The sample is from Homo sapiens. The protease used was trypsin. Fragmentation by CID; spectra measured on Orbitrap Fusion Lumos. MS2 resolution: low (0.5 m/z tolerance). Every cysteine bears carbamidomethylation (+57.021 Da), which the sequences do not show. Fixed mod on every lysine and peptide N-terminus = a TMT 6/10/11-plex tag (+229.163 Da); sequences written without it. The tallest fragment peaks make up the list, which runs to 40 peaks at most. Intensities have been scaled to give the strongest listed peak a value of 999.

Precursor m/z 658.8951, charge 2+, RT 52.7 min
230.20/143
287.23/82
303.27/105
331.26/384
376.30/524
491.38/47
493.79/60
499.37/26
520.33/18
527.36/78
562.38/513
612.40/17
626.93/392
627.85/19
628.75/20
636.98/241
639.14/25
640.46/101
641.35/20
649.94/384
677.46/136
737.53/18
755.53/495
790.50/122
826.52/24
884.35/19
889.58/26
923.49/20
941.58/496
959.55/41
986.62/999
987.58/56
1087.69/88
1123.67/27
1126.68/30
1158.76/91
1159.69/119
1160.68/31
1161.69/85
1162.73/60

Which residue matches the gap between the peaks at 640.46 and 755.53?
The observed gap, 115.07, agrees with the residue mass of aspartate (D), 115.03.

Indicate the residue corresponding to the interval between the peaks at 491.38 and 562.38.
A residue mass of 71.04, that of alanine (A), matches the observed gap of 71.00.

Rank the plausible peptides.
1) TPVIDADK (high)

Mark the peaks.
- 376.30: y1
- 491.38: y2
- 562.38: y3
- 677.46: y4
- 790.50: y5
- 889.58: y6
- 986.62: y7
- 493.79: y7^2+
- 331.26: b1
- 527.36: b3
- 640.46: b4
- 755.53: b5
- 826.52: b6
- 941.58: b7
- 737.53: b5-18
- 923.49: b7-18
- 303.27: a1
- 499.37: a3
- 649.94: prec-18^2+
- 641.35: b4 isotope
- 987.58: y7 isotope